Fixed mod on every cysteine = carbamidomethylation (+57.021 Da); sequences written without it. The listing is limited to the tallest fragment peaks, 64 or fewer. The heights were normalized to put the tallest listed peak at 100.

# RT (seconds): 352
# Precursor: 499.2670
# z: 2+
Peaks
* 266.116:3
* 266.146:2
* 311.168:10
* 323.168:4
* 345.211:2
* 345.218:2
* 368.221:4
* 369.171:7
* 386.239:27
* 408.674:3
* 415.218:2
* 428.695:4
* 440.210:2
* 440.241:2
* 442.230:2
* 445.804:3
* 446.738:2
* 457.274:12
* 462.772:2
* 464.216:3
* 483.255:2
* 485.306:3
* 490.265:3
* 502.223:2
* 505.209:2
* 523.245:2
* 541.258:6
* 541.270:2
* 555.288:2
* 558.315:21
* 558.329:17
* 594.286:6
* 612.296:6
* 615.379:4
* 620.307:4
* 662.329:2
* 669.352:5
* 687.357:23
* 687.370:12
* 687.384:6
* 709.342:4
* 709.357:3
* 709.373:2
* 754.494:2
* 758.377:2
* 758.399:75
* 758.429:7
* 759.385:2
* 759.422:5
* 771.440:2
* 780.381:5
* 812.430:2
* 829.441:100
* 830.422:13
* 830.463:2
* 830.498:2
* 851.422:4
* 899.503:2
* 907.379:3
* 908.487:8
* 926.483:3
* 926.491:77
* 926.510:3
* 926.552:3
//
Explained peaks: 386.239 [y4+], 457.274 [y5+], 558.329 [y6+], 687.370 [y7+], 758.399 [y8+], 829.441 [y9+], 415.218 [y9++], 926.491 [y10+], 311.168 [b4+], 440.210 [b5+], 541.258 [b6+], 612.296 [b7+], 709.357 [b8+], 780.381 [b9+], 851.422 [b10+], 669.352 [y7-H2O+], 908.487 [y10-H2O+], 523.245 [b6-H2O+], 594.286 [b7-H2O+], 490.265 [parent-H2O++]
Call: APAAETAPAAK, very strong, 99%
Modified residues: none
Theoretical neutral mass: 996.5240 Da
Error: -4.6 ppm
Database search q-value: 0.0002
From protein: Arylesterase-related protein (CC_3441, Q9A2W5)
Measured neutral mass: 996.519 Da
Residues the ladder does not order: none

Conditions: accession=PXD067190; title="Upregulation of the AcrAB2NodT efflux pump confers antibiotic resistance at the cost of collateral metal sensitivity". The sample analysed here came from Caulobacter vibrioides. The study asks what physiological cost comes from constitutive upregulation of the AcrAB2NodT efflux pump in a Caulobacter vibrioides tipR deletion mutant, which is sensitive to copper and other transition metals. Whole-cell proteomes of exponential-phase cultures, treated with copper for one hour, were analysed by LC-MS/MS. Exponential cultures treated 1 h with 190 µM CuSO4, fixed in paraformaldehyde, lysed by cell disruption with SDS; FASP digestion; nanoElute C18 nano-LC on timsTOF Pro with PASEF acquisition. Experimental condition: material: whole cells (total protein fraction). Proteins were cut into peptides with trypsin. Tandem mass spectra were obtained on timsTOF Pro.